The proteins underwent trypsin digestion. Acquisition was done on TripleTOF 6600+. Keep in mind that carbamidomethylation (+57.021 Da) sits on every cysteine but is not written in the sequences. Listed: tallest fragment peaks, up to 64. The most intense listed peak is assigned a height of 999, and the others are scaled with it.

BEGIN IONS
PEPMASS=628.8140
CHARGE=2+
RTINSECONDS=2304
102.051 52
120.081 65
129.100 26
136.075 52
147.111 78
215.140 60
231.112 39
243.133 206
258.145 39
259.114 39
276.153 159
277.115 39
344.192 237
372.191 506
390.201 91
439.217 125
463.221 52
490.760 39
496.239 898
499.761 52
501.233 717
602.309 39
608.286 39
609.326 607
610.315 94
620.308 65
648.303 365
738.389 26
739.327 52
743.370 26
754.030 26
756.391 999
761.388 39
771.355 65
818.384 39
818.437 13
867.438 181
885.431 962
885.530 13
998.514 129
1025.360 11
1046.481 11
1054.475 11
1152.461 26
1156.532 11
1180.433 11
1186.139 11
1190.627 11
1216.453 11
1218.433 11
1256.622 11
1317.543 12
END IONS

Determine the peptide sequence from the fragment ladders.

Precursor record: m/z 628.8140 | charge 2+ | neutral mass 1255.613 Da.

y ladder as read from the C-terminus, with water plus a proton (19.018) as the base:
y1 147.111: +128.093 = K
y2 276.153: +129.042 = E
y3 439.217: +163.064 = Y
y4 496.239: +57.022 = G
y5 609.326: +113.087 = L/I
y6 756.391: +147.065 = F
y7 885.431: +129.040 = E
y8 998.514: +113.083 = L/I
From the last y ion up to MH+: 258.11 = a stretch of undetermined residues

Reading the b ions from the N-terminus, with a proton (1.007) as the start:
b? 372.191: +371.184 = a stretch of undetermined residues
b? 501.233: +129.042 = E
b? 648.303: +147.070 = F
b? 761.388: +113.085 = L/I

These singly charged ions give only part of the sequence: [258.11]LEFLGYEK. Any L could be I.

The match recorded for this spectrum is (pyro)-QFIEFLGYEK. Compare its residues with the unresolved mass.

Gap 258.11 -> (pyro)-QF (258.100)
Its calculated mass is 1255.612 Da, and the precursor gives 1255.613.

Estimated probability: 99%
Interpreted peaks: 147.11 y1; 276.15 y2; 439.22 y3; 496.24 y4; 609.33 y5; 756.39 y6; 885.43 y7; 998.51 y8; 499.76 y8²⁺; 372.19 b3; 501.23 b4; 648.30 b5; 761.39 b6; 258.15 y2-H2O; 738.39 y6-H2O; 490.76 y8-H2O²⁺; 743.37 b6-H2O; 231.11 a2; 344.19 a3; 620.31 parent-NH3²⁺; 1256.62 parent; 215.14 int. IE-CO; 243.13 int. IE; 390.20 int. FIE; 120.08 imm F; 136.08 imm Y